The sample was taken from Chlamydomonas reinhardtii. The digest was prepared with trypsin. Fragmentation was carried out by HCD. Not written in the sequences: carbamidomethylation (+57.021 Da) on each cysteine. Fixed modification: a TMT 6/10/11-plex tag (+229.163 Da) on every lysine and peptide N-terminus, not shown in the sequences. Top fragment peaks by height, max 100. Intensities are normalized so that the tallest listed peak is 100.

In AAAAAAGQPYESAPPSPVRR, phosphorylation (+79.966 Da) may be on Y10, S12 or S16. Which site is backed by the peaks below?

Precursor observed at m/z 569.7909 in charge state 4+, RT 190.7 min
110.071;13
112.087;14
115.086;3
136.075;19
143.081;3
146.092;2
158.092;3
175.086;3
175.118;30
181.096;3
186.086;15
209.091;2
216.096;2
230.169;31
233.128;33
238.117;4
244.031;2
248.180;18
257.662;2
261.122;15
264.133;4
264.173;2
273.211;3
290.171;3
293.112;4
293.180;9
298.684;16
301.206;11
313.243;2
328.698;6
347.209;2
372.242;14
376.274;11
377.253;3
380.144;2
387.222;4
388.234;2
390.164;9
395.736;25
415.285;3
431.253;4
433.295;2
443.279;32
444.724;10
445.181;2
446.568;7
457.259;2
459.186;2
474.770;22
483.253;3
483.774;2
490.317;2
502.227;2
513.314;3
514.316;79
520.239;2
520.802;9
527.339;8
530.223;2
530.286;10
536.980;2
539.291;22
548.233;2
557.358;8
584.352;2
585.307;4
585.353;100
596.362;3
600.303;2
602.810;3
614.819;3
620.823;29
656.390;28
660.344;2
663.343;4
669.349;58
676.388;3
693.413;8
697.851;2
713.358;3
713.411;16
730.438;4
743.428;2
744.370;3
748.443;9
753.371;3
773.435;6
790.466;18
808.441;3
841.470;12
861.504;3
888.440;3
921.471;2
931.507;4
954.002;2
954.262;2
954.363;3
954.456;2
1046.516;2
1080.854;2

The location is S16: AAAAAAGQPYESAPPS(ph)PVRR. y7(2+) at 444.724 and y7 at 888.440 will fit S16 but will not fit S12. S16 accounts for y7(2+) at 444.724, y7 at 888.440 and y9 at 1046.516, which Y10 cannot do.

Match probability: 99%
Explained peaks:
| m/z | ion |
|---|---|
| 585.353 | b5 |
| 514.316 | b4 |
| 669.349 | y12-H3PO4(2+) |
| 233.128 | internal-PY-CO |
| 443.279 | b3 |
| 230.169 | tag ion |
| 175.118 | y1 |
| 620.823 | y11-H3PO4(2+) |
| 656.390 | b6 |
| 395.736 | y7-H3PO4(2+) |
| 474.770 | y9-H3PO4(2+) |
| 539.291 | y10-H3PO4(2+) |
| 136.075 | immonium Y |
| 790.466 | y7-H3PO4 |
| 298.684 | y5-H3PO4(2+) |
| 713.411 | b7 |
| 186.086 | internal-GQ |
| 261.122 | internal-PY |
| 372.242 | b2 |
| 112.087 | immonium R-NH3 |
| 841.470 | b8 |
| 301.206 | b1 |
| 444.724 | y7(2+) |
| 390.164 | internal-PYE |
| 693.413 | y6-H3PO4 |
| 557.358 | a5 |
| 527.339 | y4 |
| 431.253 | y8-H3PO4(2+) |
| 293.112 | internal-YE |
| 596.362 | y5-H3PO4 |
| 115.086 | internal-AA-CO |
| 415.285 | a3 |
| 273.211 | a1 |
| 888.440 | y7 |
| 861.504 | y8-H3PO4 |
| 143.081 | internal-AA |
| 158.092 | y1-NH3 |
| 548.233 | internal-PYESA |
| 347.209 | y6-H3PO4(2+) |
| 380.144 | internal-YES |
| 264.173 | y4(2+) |
| 1046.516 | y9 |